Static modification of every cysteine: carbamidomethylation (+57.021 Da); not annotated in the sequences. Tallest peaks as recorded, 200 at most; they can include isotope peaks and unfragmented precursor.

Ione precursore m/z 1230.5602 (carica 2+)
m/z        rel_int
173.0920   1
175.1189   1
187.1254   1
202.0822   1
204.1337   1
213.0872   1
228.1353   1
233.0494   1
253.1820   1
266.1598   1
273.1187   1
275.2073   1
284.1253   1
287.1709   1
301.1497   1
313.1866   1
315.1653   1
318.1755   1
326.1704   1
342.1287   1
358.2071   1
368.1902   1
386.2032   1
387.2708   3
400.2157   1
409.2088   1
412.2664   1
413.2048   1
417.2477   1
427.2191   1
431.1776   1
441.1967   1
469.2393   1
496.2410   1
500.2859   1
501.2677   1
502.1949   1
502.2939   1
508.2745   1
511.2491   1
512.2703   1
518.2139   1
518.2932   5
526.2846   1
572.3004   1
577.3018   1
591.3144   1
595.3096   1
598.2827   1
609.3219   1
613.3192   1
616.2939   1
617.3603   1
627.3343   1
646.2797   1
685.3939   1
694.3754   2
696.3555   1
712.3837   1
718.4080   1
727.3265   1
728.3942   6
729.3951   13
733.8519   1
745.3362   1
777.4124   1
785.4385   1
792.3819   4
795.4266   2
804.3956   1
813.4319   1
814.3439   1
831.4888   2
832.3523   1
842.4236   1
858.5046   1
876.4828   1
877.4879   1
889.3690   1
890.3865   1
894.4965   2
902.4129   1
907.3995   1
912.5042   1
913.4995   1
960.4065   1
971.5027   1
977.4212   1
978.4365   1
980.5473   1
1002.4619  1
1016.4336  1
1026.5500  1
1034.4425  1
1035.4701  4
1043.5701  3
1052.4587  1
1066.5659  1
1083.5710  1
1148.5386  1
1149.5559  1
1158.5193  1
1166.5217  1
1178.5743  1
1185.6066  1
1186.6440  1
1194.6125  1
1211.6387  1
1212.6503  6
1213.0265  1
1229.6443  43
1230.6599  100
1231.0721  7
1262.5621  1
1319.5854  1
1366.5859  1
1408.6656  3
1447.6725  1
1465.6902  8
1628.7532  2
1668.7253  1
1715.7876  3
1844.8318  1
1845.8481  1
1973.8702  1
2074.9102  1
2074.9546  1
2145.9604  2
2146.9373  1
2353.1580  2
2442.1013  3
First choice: SGGIATEESYGPYLGADGYCHKK
Posterior probability: 99%
Chemical formula: C107H158N28O37S
Monoisotopic mass: 2459.1063 Da
Precursor mass error: -0.2 ppm
Explained intensity: 16%
Bond coverage: 18 of 22
Source protein: Counting factor associated protein D (NEMVEDRAFT_v1g185623, A7S4P4)
Position in protein: 408-430
Species: Nematostella vectensis
Observed mass: 2459.106 Da
Interpreted peaks: 275.2073 [y2], 412.2664 [y3], 572.3004 [y4], 792.3819 [y6], 907.3995 [y7], 978.4365 [y8], 1035.4701 [y9], 1148.5386 [y10], 1408.6656 [y12], 1465.6902 [y13], 1628.7532 [y14], 1715.7876 [y15], 1844.8318 [y16], 1973.8702 [y17], 2074.9102 [y18], 2145.9604 [y19], 1158.5193 [y21²⁺], 202.0822 [b3], 315.1653 [b4], 386.2032 [b5], 616.2939 [b7], 745.3362 [b8], 1052.4587 [b11], 1668.7253 [b17], 890.3865 [y7-NH3], 1447.6725 [y13-H2O], 368.1902 [b5-H2O], 469.2393 [b6-H2O], 598.2827 [b7-H2O], 727.3265 [b8-H2O], 814.3439 [b9-H2O], 977.4212 [b10-H2O], 1034.4425 [b11-H2O], 287.1709 [a4], 358.2071 [a5], 228.1353 [internal GGI], 431.1776 [internal ATEE], 1845.8481 [y16 iso1]

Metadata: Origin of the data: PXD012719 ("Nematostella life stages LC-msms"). Biological source: Nematostella vectensis. The protease used was trypsin. Mass spectrometer: Q Exactive. Charge deconvolution was applied to those fragments whose charge was readable.